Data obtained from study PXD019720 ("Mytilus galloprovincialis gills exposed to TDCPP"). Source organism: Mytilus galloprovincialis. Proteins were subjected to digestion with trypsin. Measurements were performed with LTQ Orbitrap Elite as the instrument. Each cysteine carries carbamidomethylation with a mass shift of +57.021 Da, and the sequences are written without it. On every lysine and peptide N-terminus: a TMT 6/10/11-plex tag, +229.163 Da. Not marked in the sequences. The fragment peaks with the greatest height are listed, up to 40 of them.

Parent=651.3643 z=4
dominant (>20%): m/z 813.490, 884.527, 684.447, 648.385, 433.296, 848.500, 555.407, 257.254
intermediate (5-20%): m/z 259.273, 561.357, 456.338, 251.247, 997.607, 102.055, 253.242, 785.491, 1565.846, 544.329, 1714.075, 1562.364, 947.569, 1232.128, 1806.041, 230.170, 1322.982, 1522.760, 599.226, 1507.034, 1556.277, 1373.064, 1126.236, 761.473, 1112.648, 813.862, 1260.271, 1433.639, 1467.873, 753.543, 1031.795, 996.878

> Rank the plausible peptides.
LLVEEAINEDNSVVSLSQGK
Confidence: 99%

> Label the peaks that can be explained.
mz,ion
433.296,y(2)
561.357,y(3)
648.385,y(4)
761.473,y(5)
848.500,y(6)
947.569,y(7)
456.338,b(2)
555.407,b(3)
684.447,b(4)
813.490,b(5)
884.527,b(6)
997.607,b(7)
544.329,y(3)-NH3
785.491,a(5)
102.055,imm(E)
230.170,tag ion

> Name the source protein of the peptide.
Uncharacterized protein (MGAL_10B022156, A0A8B6FD77), residues 23 to 42.